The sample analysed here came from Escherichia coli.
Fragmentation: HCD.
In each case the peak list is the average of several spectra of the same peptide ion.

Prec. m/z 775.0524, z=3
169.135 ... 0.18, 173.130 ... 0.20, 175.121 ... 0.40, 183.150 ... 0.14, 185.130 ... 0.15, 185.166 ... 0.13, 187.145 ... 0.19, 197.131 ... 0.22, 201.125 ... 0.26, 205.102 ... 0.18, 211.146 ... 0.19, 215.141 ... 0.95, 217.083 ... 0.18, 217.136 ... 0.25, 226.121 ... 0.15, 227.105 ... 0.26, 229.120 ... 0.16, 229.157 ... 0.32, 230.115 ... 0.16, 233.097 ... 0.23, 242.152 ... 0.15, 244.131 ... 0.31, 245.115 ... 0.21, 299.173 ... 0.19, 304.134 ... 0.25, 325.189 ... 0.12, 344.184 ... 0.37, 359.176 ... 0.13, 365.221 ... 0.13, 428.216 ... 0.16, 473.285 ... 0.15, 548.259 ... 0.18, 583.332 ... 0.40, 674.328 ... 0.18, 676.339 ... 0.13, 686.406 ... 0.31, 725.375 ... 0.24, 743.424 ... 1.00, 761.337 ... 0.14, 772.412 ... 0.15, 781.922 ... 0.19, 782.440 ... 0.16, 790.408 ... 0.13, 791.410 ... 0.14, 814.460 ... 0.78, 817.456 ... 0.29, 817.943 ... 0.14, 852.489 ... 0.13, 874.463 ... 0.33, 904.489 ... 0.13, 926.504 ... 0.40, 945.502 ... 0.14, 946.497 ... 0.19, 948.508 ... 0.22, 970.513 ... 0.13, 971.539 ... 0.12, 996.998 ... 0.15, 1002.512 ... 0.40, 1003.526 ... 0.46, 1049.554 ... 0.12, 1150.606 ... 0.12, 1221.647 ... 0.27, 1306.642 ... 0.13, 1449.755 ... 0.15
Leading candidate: Q[Gln->pyro-Glu]YGPFNAIVEATDKTWQLMK
Est. probability: 90%
Matched intensity: 14% | Bond coverage: 7 of 19 | From protein: Regulator of sigma-E protease RseP (rseP, P0AEH1) | Residues: 320-339 | Residues whose order the peaks leave open: Q1-F5, V9-E10, D13-K20
Explained peaks:
m/z 304.134: a(3)
m/z 725.375: y(12) 2+
m/z 761.337: b(7)
m/z 781.922: y(13) 2+
m/z 817.456: y(14) 2+
m/z 874.463: y(15) 2+
m/z 1049.554: y(8)
m/z 1150.606: y(9)
m/z 1221.647: y(10)
m/z 1449.755: y(12)